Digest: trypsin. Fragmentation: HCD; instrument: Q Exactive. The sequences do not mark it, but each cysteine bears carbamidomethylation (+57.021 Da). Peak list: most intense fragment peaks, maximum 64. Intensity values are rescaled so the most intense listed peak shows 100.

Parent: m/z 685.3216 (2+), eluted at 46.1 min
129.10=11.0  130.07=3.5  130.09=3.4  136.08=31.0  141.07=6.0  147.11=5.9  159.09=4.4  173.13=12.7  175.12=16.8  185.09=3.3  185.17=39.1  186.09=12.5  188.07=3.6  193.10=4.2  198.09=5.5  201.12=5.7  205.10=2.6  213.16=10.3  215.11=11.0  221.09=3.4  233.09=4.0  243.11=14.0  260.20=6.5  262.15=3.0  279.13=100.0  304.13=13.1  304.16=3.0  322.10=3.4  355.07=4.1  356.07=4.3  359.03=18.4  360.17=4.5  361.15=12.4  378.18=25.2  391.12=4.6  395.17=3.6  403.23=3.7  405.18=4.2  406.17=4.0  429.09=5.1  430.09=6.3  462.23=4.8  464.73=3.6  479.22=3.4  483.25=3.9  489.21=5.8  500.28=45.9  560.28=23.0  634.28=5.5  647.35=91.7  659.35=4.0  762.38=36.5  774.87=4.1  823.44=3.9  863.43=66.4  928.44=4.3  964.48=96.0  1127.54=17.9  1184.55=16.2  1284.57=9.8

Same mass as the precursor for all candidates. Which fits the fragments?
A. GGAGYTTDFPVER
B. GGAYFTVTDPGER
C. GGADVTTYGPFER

Candidate A: GGAGYTTDFPVER.

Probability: 0.99
Peak labels:
  136.08 imm. Y
  175.12 y1
  186.09 b3
  193.10 internal GY-CO
  215.11 a4
  221.09 internal GY
  243.11 b4
  304.16 y2
  378.18 a5
  403.23 y3
  406.17 b5
  483.25 y4-NH3
  489.21 b6-H2O
  500.28 y4
  647.35 y5
  762.38 y6
  863.43 y7
  964.48 y8
  1127.54 y9
  1184.55 y10